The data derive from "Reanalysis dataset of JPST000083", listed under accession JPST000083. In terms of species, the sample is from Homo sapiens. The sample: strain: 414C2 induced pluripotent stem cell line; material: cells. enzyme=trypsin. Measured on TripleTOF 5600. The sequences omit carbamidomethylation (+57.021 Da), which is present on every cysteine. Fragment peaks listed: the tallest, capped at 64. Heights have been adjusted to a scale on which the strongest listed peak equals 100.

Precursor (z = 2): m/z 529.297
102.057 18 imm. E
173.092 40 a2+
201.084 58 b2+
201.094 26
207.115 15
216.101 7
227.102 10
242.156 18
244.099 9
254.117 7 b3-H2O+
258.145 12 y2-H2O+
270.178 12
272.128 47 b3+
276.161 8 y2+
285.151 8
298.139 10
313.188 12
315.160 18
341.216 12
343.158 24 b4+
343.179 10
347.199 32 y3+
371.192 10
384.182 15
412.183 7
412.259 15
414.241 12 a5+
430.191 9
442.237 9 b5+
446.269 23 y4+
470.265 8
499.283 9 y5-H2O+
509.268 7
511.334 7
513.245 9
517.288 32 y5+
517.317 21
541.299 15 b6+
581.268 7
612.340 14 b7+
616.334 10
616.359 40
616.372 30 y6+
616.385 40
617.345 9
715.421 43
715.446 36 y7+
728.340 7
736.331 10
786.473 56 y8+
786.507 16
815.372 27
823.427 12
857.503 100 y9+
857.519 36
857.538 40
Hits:
* AEAAVVAVAEK (0.99)
PTMs: none
Formula: C46H80N12O16
Calculated monoisotopic mass: 1056.5815 Da
Intensity explained: 50%
Bonds covered: 8 of 10
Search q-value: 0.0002
Protein match: Selenoprotein H (SELENOH, Q8IZQ5)
Observed mass: 1056.579 Da
Residues the ladder does not order: A1-E2, E10-K11